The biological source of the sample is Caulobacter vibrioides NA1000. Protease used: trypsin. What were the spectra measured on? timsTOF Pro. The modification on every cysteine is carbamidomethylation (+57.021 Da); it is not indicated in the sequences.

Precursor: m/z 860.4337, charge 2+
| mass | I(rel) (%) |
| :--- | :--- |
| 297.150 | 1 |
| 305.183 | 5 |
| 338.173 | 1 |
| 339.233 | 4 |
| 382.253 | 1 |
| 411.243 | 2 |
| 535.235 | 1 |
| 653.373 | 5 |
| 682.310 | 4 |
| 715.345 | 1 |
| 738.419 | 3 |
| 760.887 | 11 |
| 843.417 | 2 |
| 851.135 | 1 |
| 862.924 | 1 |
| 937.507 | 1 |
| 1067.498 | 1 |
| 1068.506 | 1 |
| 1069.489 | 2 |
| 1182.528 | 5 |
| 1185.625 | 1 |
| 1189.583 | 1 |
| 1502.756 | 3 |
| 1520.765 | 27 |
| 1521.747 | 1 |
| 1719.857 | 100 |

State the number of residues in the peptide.
It has 16 residues.

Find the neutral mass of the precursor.
Mass (neutral) 1718.853 Da, computed as (m/z − 1.00728) × 2.

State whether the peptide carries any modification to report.
None.

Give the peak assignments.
{"y3": 305.183, "y5": 535.235, "y6": 682.310, "y10": 1067.498, "y11": 1182.528, "y14": 1520.765, "y14++": 760.887, "b3": 297.150, "b6": 653.373, "b9": 937.507, "b11": 1185.625, "y14-H2O": 1502.756, "precursor": 1719.857, "y10 isotope": 1068.506}

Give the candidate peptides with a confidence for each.
- AQPLKDGQVTFDDGTK (near certain)

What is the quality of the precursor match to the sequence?
Referenced to the computed m/z of 860.4310, the error is +3.1 ppm.

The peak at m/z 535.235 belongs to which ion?
The ion y5 gives the peak at m/z 535.235; it corresponds to the last 5 residues (DDGTK), charge 1+.

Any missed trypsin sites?
Yes; the enzyme missed 1, after K5.